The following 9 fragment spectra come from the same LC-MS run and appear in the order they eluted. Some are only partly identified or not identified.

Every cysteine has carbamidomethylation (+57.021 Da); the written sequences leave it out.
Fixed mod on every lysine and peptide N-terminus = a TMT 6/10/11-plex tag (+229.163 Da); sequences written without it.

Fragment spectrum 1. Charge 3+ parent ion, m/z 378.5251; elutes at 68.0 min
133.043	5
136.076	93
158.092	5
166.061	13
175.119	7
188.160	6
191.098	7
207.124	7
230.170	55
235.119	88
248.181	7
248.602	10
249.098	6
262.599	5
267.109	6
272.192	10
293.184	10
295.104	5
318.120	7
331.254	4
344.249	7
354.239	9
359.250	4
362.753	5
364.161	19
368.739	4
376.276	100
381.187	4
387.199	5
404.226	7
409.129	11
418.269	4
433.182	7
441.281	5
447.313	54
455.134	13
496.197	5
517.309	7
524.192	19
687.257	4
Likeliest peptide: not identified

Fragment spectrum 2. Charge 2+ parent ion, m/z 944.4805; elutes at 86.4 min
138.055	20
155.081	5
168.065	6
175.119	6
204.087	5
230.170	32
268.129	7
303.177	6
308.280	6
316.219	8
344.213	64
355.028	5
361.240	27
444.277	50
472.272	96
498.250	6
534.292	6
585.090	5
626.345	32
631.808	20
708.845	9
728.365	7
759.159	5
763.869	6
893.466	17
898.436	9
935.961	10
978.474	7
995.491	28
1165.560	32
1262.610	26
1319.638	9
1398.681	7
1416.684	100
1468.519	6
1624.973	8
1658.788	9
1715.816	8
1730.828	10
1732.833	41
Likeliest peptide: NQPGPP[Oxidation]GPP[Oxidation]GPP[Oxidation]GSAGAR
How sure: leaning, 70%
Next best: something else, doubtful, 30%
Matched peaks: y16 1416.68 | b2 472.27 | b1 344.21 | a2 444.28 | tag ion 230.17 | b4 626.35 | y13 1165.56 | y11 995.49 | y14 1262.61 | y14(2+) 631.81 | b7 893.47 | prec-17(2+) 935.96 | y16(2+) 708.85 | y10 898.44 | y15 1319.64 | a1 316.22 | y16-18 1398.68 | int. GPP[Oxidation] 268.13 | y8 728.37 | y11(2+) 498.25 | y17-18(2+) 763.87 | y1 175.12 | y3 303.18 | int. PG 155.08

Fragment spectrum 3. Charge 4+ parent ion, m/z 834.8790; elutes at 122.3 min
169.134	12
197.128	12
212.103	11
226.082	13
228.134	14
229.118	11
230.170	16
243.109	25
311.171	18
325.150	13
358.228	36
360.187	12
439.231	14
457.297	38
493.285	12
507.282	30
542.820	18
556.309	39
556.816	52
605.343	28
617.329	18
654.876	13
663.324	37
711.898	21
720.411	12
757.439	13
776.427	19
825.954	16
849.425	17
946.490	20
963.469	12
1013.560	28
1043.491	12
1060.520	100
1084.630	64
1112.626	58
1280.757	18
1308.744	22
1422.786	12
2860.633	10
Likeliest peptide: QVCTDINECETGQHNCVPNSVCINTR isolated at M+2
How sure: fairly confident, 90%
Matched peaks: b7 1060.52 | b2 457.30 | y5 663.32 | b1 358.23 | b6 946.49 | int. VPN 311.17 | b3 617.33 | y7 849.43 | tag ion 230.17 | y8 963.47

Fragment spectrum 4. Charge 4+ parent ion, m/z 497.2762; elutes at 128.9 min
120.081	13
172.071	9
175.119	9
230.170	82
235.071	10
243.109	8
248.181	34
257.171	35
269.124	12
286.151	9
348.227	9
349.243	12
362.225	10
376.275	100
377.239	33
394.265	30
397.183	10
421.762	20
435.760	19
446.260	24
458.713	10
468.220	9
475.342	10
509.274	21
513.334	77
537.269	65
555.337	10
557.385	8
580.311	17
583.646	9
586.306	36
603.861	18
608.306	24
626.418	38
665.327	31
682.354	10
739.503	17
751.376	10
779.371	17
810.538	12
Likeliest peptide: FCAGNPGNQALLHK isolated at M+1
How sure: confident, 99%
Matched peaks: y1 376.28 | tag ion 230.17 | y2 513.33 | b2 537.27 | y3 626.42 | y2(2+) 257.17 | b1 377.24 | b4 665.33 | b3 608.31 | a2 509.27 | y9(2+) 603.86 | y4 739.50 | b5 779.37 | a3 580.31 | Imm-F 120.08 | int. GNP 269.12 | a1 349.24 | y5 810.54 | a5 751.38 | int. PGNQ 397.18 | y8(2+) 555.34 | int. PGNQA 468.22 | int. GN 172.07 | int. NQ 243.11

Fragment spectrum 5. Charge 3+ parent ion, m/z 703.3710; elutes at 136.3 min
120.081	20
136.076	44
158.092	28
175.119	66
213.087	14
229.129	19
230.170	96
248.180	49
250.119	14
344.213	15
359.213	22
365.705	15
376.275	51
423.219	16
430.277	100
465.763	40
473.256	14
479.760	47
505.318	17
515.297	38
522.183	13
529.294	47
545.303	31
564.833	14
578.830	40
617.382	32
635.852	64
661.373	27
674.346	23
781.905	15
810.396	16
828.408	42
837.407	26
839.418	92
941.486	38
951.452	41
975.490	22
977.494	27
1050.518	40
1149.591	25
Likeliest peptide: ENRESLVVNYEDLAAR isolated at M+1
How sure: confident, 99%
Matched peaks: y4 430.28 | tag ion 230.17 | b12(2+) 839.42 | y1 175.12 | b9(2+) 635.85 | b7(2+) 529.29 | b6(2+) 479.76 | Imm-Y 136.08 | b5-17 828.41 | y8 951.45 | y9 1050.52 | b8(2+) 578.83 | b6-17 941.49 | y5 545.30 | y1-17 158.09 | y7 837.41 | y10 1149.59 | y6 674.35 | b1 359.21 | y2-17 229.13 | b5(2+) 423.22 | b11(2+) 781.91 | b2 473.26 | int. NYED 522.18

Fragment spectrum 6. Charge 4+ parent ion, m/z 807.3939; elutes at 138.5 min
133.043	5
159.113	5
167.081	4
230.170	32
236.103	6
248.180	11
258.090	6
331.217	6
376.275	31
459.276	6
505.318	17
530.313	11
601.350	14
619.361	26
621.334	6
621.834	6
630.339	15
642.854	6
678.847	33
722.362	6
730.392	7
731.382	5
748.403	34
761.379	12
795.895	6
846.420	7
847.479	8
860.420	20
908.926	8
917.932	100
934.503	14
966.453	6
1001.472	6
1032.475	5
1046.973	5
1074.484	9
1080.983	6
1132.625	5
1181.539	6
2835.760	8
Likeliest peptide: TQAACPNIRN[Deamidated]SFEDPCSLSVENEK isolated at M+1
How sure: leaning, 80%
Next best: TQAACPN[Deamidated]IRNSFEDPCSLSVENEK isolated at M+1, doubtful, 10%
Matched peaks (first sequence): b14(2+) 917.93 | y4 748.40 | b10(2+) 678.85 | tag ion 230.17 | y1 376.28 | y3 619.36 | b13(2+) 860.42 | y2 505.32 | y6 934.50 | b4 601.35 | b5 761.38 | b3 530.31 | y5 847.48 | b14-18(2+) 908.93 | y4-18 730.39 | b9(2+)+i 621.83 | b2 459.28 | b1 331.22 | b19-17(2+) 1181.54 | b12(2+) 795.90 | b17-18(2+) 1080.98 | int. CP 258.09 | b15(2+) 966.45 | b9(2+) 621.33 | b11(2+) 722.36 | Imm-C(cam) 133.04 | y4-17 731.38

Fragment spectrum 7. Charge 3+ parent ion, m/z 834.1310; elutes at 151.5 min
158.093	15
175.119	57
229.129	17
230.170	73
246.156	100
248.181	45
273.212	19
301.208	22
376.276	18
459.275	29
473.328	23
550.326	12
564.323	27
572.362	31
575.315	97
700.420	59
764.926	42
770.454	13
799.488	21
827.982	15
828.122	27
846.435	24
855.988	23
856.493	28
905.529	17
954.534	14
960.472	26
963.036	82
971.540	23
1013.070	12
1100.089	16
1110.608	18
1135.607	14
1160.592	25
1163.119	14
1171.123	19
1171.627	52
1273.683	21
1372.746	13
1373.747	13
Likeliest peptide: AGTLQVGDRVLSINGVDVTEAR isolated at M+1
How sure: confident, 99%
Matched peaks: y2 246.16 | y5 575.32 | b17(2+) 963.04 | tag ion 230.17 | b5 700.42 | y1 175.12 | y14(2+) 764.93 | b4 572.36 | b3 459.28 | b15(2+)+i 856.49 | b9(2+) 564.32 | prec-17(3+) 828.12 | y9 960.47 | y11 1160.59 | y8 846.44 | b15(2+) 855.99 | b8 971.54 | b1 301.21 | b6 799.49 | y12 1273.68 | a1 273.21 | b9-17 1110.61 | b16(2+) 905.53 | y2-17 229.13 | y21(2+) 1100.09 | y1-17 158.09 | y13+i 1373.75 | y13 1372.75 | b13(2+) 770.45

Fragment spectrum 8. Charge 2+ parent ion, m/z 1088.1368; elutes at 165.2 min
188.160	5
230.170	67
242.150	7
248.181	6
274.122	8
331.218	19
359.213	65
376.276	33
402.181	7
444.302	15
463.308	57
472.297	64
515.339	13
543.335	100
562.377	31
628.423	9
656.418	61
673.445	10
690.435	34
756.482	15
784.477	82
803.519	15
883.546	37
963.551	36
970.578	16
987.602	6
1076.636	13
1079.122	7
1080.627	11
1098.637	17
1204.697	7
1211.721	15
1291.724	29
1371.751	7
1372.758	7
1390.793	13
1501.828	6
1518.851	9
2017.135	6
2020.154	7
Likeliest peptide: ELALQVSQICIQVSK isolated at M+1
How sure: confident, 99%
Matched peaks: b3 543.34 | b5 784.48 | tag ion 230.17 | b1 359.21 | b2 472.30 | b4 656.42 | y2 463.31 | b6 883.55 | y6 963.55 | y4 690.44 | y1 376.28 | y3 562.38 | y9 1291.72 | a1 331.22 | b8 1098.64 | b7 970.58 | b9 1211.72 | a5 756.48 | a2 444.30 | y5 803.52 | y7 1076.64 | y10 1390.79 | a3 515.34 | b8-18 1080.63 | a4 628.42 | y11 1518.85 | int. IC 274.12 | b10+i 1372.76 | prec-17(2+) 1079.12 | y8 1204.70 | b10 1371.75 | int. LQ 242.15 | int. QIC 402.18 | y11-17 1501.83

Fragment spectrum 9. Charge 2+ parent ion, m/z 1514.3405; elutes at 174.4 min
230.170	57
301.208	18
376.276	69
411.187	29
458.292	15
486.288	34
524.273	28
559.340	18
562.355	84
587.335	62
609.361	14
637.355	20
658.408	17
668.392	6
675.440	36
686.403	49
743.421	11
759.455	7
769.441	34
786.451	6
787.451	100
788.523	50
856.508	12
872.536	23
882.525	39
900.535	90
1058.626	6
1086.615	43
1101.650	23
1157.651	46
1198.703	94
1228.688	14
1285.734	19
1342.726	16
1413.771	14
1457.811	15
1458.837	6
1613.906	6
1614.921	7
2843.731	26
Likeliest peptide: AGQTVTIWAANAGVTASPPTDLIWK isolated at M+1
How sure: confident, 99%
Matched peaks: b6 787.45 | y8 1198.70 | b7 900.54 | y2 562.36 | y1 376.28 | b4 587.34 | tag ion 230.17 | y4 788.52 | b5 686.40 | b9 1157.65 | b8 1086.62 | b7-18 882.53 | y3 675.44 | b6-18 769.44 | b3 486.29 | int. PPTD 411.19 | int. PPTDL 524.27 | y7 1101.65 | a7 872.54 | int. PPTDLI 637.36 | y9 1285.73 | a4 559.34 | b1 301.21 | y3-17 658.41 | b11 1342.73 | y11 1457.81 | a3 458.29 | b10 1228.69 | b12 1413.77 | a6 759.46 | y13+i 1614.92 | b5-18 668.39 | a8 1058.63 | y13 1613.91

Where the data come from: Material from Homo sapiens was analysed. Sample details: material: lung tissue; clinical group: never-smoker lung adenocarcinoma without EGFR or ALK alteration; extract: tryptic peptides, high-pH reversed-phase fraction, global proteome; fraction: 17. enzyme=trypsin. The spectra come from Q Exactive, and fragmentation was by HCD.